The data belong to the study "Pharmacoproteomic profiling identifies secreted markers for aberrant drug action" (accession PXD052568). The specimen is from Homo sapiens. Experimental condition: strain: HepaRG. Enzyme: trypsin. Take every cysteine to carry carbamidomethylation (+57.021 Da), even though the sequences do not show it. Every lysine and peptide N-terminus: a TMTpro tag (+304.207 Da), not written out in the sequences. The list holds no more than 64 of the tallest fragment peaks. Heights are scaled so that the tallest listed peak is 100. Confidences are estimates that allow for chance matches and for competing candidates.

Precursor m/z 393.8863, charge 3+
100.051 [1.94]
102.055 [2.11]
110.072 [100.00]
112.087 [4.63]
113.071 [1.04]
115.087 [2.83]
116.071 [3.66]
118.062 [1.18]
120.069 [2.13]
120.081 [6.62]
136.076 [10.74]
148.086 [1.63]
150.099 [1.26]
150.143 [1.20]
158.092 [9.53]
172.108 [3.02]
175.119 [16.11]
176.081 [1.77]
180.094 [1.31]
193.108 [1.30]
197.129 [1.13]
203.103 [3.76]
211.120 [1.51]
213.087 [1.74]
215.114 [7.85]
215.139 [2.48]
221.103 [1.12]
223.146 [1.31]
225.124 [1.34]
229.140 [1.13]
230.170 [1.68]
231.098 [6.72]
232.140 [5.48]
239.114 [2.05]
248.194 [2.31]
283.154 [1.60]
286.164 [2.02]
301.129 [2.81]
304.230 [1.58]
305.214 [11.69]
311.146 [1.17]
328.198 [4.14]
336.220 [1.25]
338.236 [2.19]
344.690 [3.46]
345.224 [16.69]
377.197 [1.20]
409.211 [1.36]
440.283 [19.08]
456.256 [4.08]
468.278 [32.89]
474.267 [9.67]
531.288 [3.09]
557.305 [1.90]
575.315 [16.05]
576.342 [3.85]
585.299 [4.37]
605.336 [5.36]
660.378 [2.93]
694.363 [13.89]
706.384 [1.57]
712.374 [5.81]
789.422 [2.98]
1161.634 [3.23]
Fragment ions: 175.119: y1 +R, 232.140: y2 +G, 345.224: y3 +L, 474.267: y4 +E, 575.315: y5 +T, 712.374: y6 +H, 468.278: b1 +Y, 605.336: b2 +H, 706.384: b3 +T, 158.092: y1-NH3, 215.114: y2-NH3, 328.198: y3-NH3, 456.256: y4-H2O, 557.305: y5-H2O, 694.363: y6-H2O, 344.690: b3-H2O^2, 409.211: b4-H2O^2, 440.283: a1, 203.103: int(TE-CO), 211.120: int(HT-CO), 213.087: int(TE-H2O), 221.103: int(HT-H2O), 231.098: int(TE), 239.114: int(HT), 102.055: immonium E, 110.072: immonium H, 112.087: immonium R-NH3, 136.076: immonium Y, 305.214: cleaved tag
Sequence: YHTELGR (prob. 99%)
Elemental formula: C46[13C]7H83N13[15N]2O15; Calculated monoisotopic mass: 1178.6369 Da; Mass error: +0.2 ppm; Neutral mass: 1178.637 Da